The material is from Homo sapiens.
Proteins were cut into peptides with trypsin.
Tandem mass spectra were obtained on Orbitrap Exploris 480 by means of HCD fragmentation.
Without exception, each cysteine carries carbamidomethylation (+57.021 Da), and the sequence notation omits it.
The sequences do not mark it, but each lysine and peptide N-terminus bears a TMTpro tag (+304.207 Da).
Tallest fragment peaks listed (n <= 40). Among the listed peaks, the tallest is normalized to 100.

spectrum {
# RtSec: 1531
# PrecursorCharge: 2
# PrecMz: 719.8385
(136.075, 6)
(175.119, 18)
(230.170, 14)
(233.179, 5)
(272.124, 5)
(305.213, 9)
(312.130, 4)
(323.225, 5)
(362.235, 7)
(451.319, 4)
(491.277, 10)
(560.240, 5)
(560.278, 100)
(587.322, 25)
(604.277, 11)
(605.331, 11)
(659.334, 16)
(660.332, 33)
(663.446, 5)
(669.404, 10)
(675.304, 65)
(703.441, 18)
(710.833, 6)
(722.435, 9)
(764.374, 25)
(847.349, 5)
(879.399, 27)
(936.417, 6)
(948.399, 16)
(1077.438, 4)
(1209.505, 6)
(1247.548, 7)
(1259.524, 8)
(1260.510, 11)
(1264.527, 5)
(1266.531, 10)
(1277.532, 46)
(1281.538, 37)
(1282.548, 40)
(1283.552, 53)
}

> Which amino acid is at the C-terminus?
That is glycine (G).

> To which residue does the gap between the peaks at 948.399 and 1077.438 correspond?
gap=129.039; residue=glutamate (E); residue mass=129.043

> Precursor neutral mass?
Take the m/z, subtract 1.00728, multiply what remains by 2, and you get 1437.662 Da.

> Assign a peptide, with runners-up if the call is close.
GETGDDGRDGVG (firm)

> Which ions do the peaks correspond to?
272.124,internal-DGV
305.213,intact tag
362.235,b1
491.277,b2
560.278,y6
604.277,b9++
675.304,y7
710.833,parent-H2O++
764.374,b5
847.349,y9
879.399,b6
936.417,b7
948.399,y10
1077.438,y11
1247.548,b10-NH3

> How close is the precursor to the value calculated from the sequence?
Theory gives m/z 719.8401; the error is then -2.2 ppm.

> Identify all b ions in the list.
b1, b2, b5, b6, b7 and b9.

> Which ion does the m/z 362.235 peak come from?
Peak m/z 362.235 -> b1: the first residue (G), charge 1+.